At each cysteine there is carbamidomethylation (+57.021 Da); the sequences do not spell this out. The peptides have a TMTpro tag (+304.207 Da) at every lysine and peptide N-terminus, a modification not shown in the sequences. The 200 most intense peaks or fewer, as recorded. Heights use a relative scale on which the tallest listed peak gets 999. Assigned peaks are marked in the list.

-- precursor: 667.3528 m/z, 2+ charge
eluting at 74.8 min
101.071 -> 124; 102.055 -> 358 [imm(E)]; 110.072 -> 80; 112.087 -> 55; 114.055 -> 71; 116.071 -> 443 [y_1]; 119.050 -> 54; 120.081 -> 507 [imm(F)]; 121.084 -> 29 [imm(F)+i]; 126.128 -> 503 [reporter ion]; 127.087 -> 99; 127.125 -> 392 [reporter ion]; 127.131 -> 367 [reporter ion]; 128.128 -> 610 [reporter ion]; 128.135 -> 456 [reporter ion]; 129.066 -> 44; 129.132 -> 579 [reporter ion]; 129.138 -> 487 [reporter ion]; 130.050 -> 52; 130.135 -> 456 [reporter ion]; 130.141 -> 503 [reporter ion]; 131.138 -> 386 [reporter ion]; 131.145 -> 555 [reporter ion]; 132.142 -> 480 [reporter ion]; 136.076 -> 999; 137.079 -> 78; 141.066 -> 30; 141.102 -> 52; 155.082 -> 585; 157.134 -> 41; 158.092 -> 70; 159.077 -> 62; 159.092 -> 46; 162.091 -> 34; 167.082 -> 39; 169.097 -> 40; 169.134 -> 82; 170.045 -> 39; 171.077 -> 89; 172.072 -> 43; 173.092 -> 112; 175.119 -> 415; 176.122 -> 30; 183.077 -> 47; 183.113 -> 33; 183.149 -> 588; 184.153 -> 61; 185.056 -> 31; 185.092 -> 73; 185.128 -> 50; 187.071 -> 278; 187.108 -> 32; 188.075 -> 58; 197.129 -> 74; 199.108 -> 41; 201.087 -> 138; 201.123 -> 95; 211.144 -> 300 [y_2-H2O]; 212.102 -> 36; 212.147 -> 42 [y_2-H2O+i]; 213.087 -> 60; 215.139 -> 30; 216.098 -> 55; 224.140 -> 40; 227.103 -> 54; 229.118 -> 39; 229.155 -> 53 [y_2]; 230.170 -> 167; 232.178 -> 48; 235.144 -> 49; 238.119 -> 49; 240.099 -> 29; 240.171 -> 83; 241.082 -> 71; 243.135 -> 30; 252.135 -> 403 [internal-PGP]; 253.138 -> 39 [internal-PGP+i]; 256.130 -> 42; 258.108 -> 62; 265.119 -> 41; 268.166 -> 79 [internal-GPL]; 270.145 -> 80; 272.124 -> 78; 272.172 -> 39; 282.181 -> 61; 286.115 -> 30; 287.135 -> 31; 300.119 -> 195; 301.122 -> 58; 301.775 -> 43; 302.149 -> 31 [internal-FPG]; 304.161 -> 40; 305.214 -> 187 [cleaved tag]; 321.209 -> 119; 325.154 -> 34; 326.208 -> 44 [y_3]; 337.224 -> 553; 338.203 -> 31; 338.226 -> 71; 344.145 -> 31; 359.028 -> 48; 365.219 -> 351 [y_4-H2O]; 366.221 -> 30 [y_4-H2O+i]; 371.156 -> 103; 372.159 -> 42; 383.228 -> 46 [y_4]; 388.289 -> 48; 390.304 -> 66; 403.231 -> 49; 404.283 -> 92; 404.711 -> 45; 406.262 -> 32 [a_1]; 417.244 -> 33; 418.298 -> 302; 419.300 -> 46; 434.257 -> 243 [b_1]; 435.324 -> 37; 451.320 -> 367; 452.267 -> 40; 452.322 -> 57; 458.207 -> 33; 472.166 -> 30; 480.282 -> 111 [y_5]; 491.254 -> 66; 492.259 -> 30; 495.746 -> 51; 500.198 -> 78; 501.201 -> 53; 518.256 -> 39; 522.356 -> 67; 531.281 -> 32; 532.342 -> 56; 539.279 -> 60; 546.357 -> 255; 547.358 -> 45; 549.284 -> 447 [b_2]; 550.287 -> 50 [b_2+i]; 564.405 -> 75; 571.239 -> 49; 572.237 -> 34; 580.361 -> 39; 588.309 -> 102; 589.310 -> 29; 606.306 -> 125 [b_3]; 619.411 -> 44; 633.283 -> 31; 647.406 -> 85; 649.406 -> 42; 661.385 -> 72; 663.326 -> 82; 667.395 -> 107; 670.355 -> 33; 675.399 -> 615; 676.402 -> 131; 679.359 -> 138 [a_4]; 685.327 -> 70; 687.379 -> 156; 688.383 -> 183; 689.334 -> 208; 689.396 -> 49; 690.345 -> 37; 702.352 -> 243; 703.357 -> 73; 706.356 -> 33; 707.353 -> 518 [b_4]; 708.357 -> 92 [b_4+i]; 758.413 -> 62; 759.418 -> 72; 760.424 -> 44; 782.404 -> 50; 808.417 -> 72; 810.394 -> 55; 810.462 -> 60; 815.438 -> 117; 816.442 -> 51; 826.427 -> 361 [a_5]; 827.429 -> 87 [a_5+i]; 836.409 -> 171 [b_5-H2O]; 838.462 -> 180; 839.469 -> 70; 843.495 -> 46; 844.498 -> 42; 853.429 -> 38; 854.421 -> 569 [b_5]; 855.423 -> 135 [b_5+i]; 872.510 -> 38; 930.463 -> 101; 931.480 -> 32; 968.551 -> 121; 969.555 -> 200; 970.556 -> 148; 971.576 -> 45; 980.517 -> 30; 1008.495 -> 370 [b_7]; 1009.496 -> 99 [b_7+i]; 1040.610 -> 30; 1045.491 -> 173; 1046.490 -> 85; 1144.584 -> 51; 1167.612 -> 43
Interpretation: EN(+0.98)GTFPGPLP (confidence 0.99)
Mods: deamidation on N2; Formula: C55[13C]7H93N11[15N]2O19; Theoretical neutral mass: 1332.6886 Da; Precursor mass error: +1.8 ppm; Explained intensity: 46%; Cleavages seen: 9 of 9; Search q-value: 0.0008; Measured neutral mass: 1332.691 Da; Residues whose order the peaks leave open: none

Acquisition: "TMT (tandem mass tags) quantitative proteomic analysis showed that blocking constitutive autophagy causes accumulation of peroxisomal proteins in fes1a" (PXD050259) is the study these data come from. Sample source (organism): Arabidopsis thaliana. The digest was prepared with trypsin. Run on Q Exactive HF, fragmented with HCD.